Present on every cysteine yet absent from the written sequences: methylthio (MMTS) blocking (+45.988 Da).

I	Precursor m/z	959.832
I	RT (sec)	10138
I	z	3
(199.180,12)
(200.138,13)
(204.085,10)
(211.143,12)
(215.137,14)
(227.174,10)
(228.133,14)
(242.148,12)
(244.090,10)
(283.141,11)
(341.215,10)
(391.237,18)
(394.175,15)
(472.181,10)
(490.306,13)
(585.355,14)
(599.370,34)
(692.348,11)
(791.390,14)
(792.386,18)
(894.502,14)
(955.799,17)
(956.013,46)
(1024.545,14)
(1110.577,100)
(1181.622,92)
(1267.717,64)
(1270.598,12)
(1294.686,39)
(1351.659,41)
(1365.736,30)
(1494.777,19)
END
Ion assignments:
1110.577 → y9
1181.622 → y10
1294.686 → y11
1365.736 → y12
1494.777 → y13
391.237 → y3
792.386 → b14++
394.175 → internal-YVM
894.502 → y7
228.133 → internal-NL
490.306 → y4
200.138 → internal-NL-CO
1270.598 → b11
242.148 → internal-IQ
692.348 → b12++
472.181 → internal-PMNE
244.090 → internal-NE
ID: EGKKPMNEIENLEALASEIQYVMLK (prob. 90%)
Elemental formula: C126H209N31O41S2
Intensity explained: 57%
Cleavages seen: 9 of 24
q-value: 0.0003
From protein: Vacuolar transporter chaperone complex subunit 4 (VTC4, P47075)
Position in protein: 324-348
Taxon: Saccharomyces cerevisiae

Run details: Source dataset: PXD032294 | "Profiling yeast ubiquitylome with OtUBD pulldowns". The sample was prepared from Saccharomyces cerevisiae. The sample: material: whole cell lysate, affinity pulldown eluate; medium: YPD; time: mid-exponential phase. Enzymatic digestion was performed using trypsin. Mass spectrometer: Q Exactive.